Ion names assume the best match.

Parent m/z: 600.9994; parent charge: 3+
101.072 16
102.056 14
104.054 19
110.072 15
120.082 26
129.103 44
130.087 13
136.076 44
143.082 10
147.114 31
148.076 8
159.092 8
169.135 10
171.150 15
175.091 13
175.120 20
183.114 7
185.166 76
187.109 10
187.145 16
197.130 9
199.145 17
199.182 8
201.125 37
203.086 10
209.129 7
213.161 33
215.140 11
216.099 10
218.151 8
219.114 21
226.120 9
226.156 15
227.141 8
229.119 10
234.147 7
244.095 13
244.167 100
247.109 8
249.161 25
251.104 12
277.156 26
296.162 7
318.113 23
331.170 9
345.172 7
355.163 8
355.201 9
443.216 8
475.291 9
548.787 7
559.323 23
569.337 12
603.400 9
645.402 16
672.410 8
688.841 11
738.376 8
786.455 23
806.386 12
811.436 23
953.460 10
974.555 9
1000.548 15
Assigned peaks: 147.114 y(1) +K, 244.167 y(2) +P, 187.109 y(3)++ +E, 569.337 y(5) +PV, 688.841 y(12)++, 738.376 y(13)++ +V, 213.161 b(2) +VI, 129.103 y(1)-H2O, 130.087 y(1)-NH3, 226.156 y(2)-H2O, 227.141 y(2)-NH3, 355.201 y(3)-H2O, 185.166 a(2), 102.056 Imm-E, 120.082 Imm-F
Best hit: VIIVSSDNEKFPVEPK (0.90)
PTMs: none
Calculated monoisotopic mass: 1799.9669 Da
Bonds covered: 7 of 15
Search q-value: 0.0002
Source protein: E3 ubiquitin ligase complex SCF subunit (SKP1, Q59WE2)
Residues: 6-21
Organism: Candida albicans
Neutral mass: 1799.976 Da

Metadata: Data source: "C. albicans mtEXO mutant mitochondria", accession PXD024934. The sample is from Candida albicans. Recorded for this sample: material: isolated mitochondria; extract: FASP trypsin digest. Protein digestion was performed with trypsin. Which instrument and fragmentation? LTQ Orbitrap Elite and HCD.